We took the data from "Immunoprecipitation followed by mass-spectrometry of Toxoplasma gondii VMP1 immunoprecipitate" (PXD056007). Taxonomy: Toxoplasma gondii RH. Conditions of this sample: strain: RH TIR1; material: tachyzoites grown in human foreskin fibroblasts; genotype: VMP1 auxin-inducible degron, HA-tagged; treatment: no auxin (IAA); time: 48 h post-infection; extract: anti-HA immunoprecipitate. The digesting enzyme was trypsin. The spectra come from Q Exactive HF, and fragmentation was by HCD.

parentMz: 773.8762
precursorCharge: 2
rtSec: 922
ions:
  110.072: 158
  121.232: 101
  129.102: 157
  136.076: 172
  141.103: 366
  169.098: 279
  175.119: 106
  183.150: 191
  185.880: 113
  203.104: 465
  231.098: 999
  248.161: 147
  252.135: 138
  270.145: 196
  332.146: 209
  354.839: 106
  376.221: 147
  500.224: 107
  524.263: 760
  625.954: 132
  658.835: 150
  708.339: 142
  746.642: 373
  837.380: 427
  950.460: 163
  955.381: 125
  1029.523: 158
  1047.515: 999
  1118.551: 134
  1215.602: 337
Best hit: TETPAPIEC[Carbamidomethyl]TAGATK, firm
PTMs: carbamidomethylation on C9; Elemental formula: C64H107N17O25S; Calculated monoisotopic mass: 1545.7345 Da; Precursor mass error: +2.2 ppm; Bond coverage: 9 of 14; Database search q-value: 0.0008; Observed mass: 1545.738 Da; Cleavage: one end was not made by the enzyme
Interpreted peaks:
* 129.10 = y1-H2O
* 141.10 = PA-CO internal
* 169.10 = PA internal
* 203.10 = a2
* 231.10 = b2
* 248.16 = y2
* 252.14 = TPA-H2O internal
* 270.15 = TPA internal
* 332.15 = b3
* 376.22 = y4
* 524.26 = y10++
* 658.84 = y13++
* 708.34 = y7
* 837.38 = y8
* 950.46 = y9
* 1047.52 = y10
* 1118.55 = y11
* 1215.60 = y12